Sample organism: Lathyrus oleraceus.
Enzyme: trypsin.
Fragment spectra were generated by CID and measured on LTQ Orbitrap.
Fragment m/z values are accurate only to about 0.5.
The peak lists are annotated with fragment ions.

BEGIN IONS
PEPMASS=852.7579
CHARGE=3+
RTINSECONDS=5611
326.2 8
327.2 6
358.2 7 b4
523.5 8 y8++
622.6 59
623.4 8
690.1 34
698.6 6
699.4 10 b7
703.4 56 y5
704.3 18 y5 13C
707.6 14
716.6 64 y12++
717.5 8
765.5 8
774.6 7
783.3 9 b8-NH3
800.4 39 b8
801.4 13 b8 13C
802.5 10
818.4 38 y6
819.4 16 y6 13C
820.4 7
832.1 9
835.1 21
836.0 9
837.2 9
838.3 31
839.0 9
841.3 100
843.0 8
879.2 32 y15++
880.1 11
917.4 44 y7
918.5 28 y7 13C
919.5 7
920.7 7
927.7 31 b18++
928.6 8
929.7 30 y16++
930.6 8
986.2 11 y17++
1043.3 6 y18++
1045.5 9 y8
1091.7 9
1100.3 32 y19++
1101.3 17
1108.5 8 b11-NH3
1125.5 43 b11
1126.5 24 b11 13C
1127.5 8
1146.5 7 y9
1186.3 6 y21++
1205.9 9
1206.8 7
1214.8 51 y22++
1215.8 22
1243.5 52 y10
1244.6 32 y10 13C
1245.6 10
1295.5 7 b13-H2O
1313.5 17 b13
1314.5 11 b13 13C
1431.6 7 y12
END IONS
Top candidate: KGGDNNLTPLDSTPTKVDTTYYR (0.99)
PTMs: none
Molecular formula: C110H174N30O40
Theoretical neutral mass: 2555.2504 Da
Precursor error: +0.6 ppm
Neutral mass: 2555.252 Da
Residues the ladder does not order: G3-D4, P9-D11, S12-T13, T19-R23